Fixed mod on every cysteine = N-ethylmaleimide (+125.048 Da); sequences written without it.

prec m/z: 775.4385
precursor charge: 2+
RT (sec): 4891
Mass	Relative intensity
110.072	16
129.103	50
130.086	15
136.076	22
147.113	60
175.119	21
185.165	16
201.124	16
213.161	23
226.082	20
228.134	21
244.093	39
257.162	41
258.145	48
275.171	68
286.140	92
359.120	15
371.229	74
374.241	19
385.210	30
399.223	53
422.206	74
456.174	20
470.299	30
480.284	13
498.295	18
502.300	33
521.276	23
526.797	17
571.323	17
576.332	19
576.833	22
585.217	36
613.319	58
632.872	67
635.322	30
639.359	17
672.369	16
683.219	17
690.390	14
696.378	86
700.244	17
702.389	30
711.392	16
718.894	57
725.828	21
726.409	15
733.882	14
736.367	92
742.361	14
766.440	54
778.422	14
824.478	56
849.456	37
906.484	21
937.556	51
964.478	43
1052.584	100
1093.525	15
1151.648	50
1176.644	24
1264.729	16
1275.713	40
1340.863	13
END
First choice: IGDIVDIKGHGAVQK (0.99)
Mods: none
Chemical formula: C68H116N20O21
Monoisotopic mass: 1548.8624 Da
Bonds covered: 13 of 14
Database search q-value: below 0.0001
Source protein: Large ribosomal subunit protein eL21 (RpL21, Q9V9M7)
Species: Drosophila melanogaster
Neutral mass: 1548.862 Da
Order not fixed by the main ion series: G11-A12
Fragment matches:
y1 147.113
y2 275.171
y3 374.241
y5 502.300
y6 639.359
y7 696.378
y8 824.478
y9 937.556
y10 1052.584
y10^2 526.797
y11 1151.648
y11^2 576.332
y12 1264.729
y12^2 632.872
y13^2 690.390
y14^2 718.894
b3 286.140
b4 399.223
b5 498.295
b6 613.319
b7 726.409
b12 1176.644
b13 1275.713
b14^2 702.389
y1-18 129.103
y1-17 130.086
y2-18 257.162
b5-18 480.284
a3 258.145
a4 371.229
a5 470.299
p-18^2 766.440
internal-IV-28 185.165
internal-IV 213.161
internal-VQ 228.134
internal-GDIV 385.210
imm H 110.072
y11^2 isotope 576.833

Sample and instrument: Material from Drosophila melanogaster was analysed. Experimental condition: strain: S2R+; material: cells; genotype: control knockdown (lacZ dsRNA). Enzymatic digestion was performed using trypsin. MS2 spectra: HCD, acquired on Q Exactive Plus.